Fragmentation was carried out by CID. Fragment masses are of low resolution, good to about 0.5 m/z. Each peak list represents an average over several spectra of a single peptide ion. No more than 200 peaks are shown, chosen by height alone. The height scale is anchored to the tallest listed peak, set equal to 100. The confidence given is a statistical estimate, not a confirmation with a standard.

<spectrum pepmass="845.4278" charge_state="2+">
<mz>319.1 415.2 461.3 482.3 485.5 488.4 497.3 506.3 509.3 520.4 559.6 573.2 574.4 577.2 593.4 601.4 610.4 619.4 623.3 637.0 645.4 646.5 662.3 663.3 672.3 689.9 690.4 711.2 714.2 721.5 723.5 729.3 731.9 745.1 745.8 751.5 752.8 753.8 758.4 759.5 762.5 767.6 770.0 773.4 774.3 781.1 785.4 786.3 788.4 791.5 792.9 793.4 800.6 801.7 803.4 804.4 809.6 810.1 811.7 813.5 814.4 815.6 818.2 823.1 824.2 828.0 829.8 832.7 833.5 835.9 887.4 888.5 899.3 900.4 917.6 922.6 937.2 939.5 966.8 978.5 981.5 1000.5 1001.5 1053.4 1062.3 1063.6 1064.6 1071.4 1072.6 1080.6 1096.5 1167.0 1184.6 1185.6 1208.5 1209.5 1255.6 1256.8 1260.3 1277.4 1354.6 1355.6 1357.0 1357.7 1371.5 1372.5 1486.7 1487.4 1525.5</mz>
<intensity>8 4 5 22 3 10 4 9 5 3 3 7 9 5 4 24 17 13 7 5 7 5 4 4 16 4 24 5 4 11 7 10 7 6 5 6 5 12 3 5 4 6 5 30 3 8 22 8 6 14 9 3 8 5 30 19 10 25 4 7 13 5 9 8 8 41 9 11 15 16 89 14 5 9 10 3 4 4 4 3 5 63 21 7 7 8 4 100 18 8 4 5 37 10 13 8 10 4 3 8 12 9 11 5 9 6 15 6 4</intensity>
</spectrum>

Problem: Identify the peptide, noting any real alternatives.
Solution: LGYTAIALNYQYDGK
Certainty: 0.99

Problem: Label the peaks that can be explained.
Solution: 319.1 is y(3) +DGK, 482.3 is y(4) +Y, 610.4 is y(5) +Q, 773.4 is y(6) +Y, 887.4 is y(7) +N, 1000.5 is y(8) +L, 1071.4 is y(9) +A, 1184.6 is y(10) +I, 1255.6 is y(11) +A, 506.3 is b(5), 619.4 is b(6) +I, 690.4 is b(7) +A, 803.4 is b(8) +L, 917.6 is b(9) +N, 1080.6 is b(10) +Y, 1208.5 is b(11) +Q, 1486.7 is b(13) +YD, 488.4 is b(5)-H2O, 601.4 is b(6)-H2O, 672.3 is b(7)-H2O, 785.4 is b(8)-H2O, 900.4 is b(9)-NH3, 1063.6 is b(10)-NH3, 1354.6 is b(12)-NH3, 774.3 is y(6) iso1, 786.3 is b(8)-H2O iso1, 804.4 is b(8) iso1, 888.5 is y(7) iso1, 1001.5 is y(8) iso1, 1064.6 is b(10)-NH3 iso1, 1072.6 is y(9) iso1, 1185.6 is y(10) iso1, 1209.5 is b(11) iso1, 1355.6 is b(12)-NH3 iso1

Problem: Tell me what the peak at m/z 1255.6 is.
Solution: m/z 1255.6 is labelled y(11), which refers to the last 11 residues (AIALNYQYDGK), charge 1+.

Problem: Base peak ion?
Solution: m/z 1071.4 is assigned as y(9), that is, the last 9 residues (ALNYQYDGK), charge 1+.

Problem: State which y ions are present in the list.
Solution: y3, y4, y5, y6, y7, y8, y9, y10 and y11.